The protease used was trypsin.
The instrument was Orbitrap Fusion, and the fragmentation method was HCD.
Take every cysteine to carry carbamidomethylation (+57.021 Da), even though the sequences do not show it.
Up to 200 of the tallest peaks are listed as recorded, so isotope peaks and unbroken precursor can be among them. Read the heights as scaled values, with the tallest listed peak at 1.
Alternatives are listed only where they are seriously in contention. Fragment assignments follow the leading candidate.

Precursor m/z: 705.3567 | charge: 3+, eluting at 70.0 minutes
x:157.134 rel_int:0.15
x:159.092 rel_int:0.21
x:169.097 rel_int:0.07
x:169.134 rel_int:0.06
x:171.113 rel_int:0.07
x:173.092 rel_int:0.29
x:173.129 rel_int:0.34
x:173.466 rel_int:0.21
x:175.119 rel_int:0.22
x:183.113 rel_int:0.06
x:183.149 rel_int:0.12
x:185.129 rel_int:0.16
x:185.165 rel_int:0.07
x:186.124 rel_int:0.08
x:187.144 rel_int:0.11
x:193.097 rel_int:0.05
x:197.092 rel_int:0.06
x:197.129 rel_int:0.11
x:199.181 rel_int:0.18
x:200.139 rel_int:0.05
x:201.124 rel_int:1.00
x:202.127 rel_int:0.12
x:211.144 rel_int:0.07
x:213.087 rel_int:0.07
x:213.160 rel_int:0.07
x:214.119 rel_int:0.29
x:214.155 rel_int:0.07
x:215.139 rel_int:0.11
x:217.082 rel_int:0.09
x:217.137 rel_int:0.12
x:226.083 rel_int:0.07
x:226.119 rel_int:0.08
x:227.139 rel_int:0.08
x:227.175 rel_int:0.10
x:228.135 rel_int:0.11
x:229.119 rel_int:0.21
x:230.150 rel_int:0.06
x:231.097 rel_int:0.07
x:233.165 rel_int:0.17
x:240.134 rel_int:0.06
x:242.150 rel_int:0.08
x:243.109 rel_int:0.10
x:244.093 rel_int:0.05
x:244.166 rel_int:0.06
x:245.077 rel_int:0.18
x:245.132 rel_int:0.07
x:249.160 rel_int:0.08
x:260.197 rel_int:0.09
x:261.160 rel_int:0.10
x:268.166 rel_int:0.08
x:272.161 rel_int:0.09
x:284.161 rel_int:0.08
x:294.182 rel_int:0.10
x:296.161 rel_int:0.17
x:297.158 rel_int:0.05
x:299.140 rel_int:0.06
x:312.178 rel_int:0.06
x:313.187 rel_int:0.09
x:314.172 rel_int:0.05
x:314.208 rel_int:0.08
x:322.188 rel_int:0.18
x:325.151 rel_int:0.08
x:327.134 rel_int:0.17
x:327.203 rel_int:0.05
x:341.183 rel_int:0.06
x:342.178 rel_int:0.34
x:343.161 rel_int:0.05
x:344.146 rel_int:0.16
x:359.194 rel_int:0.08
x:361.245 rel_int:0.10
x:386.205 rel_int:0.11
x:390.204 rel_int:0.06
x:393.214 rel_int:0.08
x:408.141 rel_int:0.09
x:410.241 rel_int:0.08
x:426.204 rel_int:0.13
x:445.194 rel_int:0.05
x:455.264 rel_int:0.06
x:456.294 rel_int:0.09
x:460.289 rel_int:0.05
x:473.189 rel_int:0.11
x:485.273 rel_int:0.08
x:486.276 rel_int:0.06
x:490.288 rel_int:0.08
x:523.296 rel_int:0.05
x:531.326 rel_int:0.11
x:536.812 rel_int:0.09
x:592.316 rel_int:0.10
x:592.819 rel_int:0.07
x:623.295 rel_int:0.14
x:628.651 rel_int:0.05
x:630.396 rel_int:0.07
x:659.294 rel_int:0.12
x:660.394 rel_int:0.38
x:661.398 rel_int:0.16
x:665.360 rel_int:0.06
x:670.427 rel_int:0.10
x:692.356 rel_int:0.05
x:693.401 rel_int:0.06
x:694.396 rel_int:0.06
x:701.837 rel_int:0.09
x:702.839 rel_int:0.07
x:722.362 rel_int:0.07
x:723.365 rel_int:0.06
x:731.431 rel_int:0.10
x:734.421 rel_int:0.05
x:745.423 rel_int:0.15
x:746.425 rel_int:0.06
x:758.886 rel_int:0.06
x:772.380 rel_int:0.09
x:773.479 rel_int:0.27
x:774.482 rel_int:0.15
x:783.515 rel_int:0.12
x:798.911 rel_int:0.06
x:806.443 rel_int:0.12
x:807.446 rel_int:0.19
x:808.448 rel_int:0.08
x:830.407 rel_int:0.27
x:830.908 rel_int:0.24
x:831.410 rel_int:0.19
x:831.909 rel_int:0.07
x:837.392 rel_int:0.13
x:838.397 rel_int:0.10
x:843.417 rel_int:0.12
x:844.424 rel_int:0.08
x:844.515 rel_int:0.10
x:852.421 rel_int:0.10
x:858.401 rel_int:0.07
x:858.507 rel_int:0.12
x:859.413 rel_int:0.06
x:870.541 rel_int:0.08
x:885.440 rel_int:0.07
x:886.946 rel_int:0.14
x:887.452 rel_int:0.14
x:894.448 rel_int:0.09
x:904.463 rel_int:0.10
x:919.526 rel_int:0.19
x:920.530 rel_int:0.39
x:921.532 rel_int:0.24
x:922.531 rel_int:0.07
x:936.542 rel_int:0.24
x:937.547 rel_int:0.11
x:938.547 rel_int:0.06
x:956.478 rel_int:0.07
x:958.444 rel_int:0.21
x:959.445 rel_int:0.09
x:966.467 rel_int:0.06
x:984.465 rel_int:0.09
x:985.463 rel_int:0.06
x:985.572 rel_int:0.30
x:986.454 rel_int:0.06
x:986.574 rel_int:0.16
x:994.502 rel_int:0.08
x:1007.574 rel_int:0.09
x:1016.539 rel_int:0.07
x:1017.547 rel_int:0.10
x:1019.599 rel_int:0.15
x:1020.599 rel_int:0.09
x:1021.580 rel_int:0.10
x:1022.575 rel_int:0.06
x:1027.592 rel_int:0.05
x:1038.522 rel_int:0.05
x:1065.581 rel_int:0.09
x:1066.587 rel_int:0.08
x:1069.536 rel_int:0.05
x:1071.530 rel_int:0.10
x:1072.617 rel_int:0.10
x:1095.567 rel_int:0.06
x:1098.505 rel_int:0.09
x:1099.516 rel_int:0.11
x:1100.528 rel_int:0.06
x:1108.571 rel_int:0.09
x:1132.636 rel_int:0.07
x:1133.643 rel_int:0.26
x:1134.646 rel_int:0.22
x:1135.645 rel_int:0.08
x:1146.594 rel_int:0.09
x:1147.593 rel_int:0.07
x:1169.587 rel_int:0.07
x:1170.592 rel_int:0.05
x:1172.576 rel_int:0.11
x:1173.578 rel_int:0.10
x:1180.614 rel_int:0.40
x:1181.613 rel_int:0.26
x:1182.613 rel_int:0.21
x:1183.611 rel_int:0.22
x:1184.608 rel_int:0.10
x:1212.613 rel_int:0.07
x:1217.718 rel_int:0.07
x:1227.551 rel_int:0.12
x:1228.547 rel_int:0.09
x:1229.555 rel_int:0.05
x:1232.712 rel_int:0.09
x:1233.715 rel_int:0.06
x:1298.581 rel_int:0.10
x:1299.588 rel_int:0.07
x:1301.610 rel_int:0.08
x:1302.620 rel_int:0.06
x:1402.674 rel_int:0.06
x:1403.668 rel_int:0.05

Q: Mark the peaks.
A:
175.119	y1
312.178	y2
659.294	y5
772.380	y6
843.417	y7
958.444	y8
1071.530	y9
1172.576	y10
1301.610	y11
1402.674	y12
701.837	y12(2+)
830.407	y15(2+)
886.946	y16(2+)
214.119	b2
342.178	b3
455.264	b4
894.448	y8-CH4SO
1108.571	y10-CH4SO
197.092	b2-NH3
325.151	b3-NH3
186.124	a2
830.908	y15(2+) isotope
831.410	y15(2+) 2nd isotope
831.909	y15(2+) 3rd isotope
844.424	y7 isotope
887.452	y16(2+) isotope
959.445	y8 isotope
1173.578	y10 isotope
1302.620	y11 isotope
1403.668	y12 isotope

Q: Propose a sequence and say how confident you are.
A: VNQIGSLTETLN(+0.98)AIEM(+15.99)AHR
Assignment confidence: 98%

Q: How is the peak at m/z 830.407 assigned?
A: That's y15(2+) at m/z 830.407, in other words the last 15 residues (GSLTETLNAIEMAHR), charge 2+.

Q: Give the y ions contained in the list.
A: y1, y2, y5, y6, y7, y8, y9, y10, y11, y12, y15 and y16.

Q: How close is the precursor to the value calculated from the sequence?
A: The calculated m/z is 705.3564, so the error is +0.4 ppm.

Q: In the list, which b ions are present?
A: b2, b3 and b4.